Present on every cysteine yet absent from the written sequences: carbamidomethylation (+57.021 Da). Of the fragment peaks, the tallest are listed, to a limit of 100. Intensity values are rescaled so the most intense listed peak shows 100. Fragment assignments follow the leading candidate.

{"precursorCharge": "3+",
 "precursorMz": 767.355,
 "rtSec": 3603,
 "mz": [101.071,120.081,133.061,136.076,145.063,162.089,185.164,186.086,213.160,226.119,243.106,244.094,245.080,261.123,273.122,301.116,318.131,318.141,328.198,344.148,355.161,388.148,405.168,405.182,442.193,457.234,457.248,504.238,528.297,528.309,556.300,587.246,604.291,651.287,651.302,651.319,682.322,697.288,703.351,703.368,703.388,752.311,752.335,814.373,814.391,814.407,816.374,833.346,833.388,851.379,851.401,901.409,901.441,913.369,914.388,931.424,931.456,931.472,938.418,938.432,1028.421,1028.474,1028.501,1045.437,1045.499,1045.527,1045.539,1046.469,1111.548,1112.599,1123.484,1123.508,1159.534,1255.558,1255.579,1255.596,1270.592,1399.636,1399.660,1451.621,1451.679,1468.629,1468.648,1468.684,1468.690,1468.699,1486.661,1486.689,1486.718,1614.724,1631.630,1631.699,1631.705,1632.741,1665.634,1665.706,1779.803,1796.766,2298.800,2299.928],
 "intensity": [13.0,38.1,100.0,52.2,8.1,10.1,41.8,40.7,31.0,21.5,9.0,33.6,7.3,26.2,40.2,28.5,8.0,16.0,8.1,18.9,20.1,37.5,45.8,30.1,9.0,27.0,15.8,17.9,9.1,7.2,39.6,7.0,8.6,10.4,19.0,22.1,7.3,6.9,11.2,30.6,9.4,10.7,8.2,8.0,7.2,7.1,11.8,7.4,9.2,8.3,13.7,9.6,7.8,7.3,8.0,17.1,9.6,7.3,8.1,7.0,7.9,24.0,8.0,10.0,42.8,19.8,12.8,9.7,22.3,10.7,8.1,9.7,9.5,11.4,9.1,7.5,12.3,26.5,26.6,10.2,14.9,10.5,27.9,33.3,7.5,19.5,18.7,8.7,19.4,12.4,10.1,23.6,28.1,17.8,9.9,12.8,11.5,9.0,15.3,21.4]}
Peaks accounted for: 133.061 (y(1)); 261.123 (y(2)); 318.141 (y(3)); 405.168 (y(4)); 504.238 (y(5)); 651.302 (y(6)); 814.373 (y(7)); 901.409 (y(8)); 1255.558 (y(11)); 213.160 (b(2)); 457.234 (b(4)); 556.300 (b(5)); 703.368 (b(6)); 931.456 (b(8)); 1045.499 (b(9)); 1270.592 (b(11)); 1399.660 (b(12)); 1486.689 (b(13)); 244.094 (y(2)-NH3); 301.116 (y(3)-NH3); 388.148 (y(4)-NH3); 1028.474 (b(9)-NH3); 1468.684 (b(13)-H2O); 1632.741 (b(14)-NH3); 1779.803 (b(15)-NH3); 185.164 (a(2)); 186.086 (GQ internal); 226.119 (PQ internal); 273.122 (SGQ internal); 344.148 (VDE internal); 355.161 (PQE internal); 442.193 (PQES internal); 101.071 (imm Q); 120.081 (imm F); 136.076 (imm Y)
Best candidate: LVDEVFNNNPQESYFVSGQN (99%)
PTMs: none | Explained intensity: 55% | Bond coverage: 15 of 19 | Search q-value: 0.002 | Precursor neutral mass: 2299.043 Da | Termini: one end was not made by the enzyme | Residues whose order the peaks leave open: L1-V2, D3-E4, P10-Q11

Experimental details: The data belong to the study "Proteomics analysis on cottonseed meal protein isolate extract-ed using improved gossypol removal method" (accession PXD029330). The sample analysed here came from Gossypium hirsutum. Experimental condition: material: cottonseed meal protein isolate; treatment: gossypol removal (phosphoric acid in ethanol). Proteins were subjected to digestion with trypsin. What were the spectra measured on? TripleTOF 6600.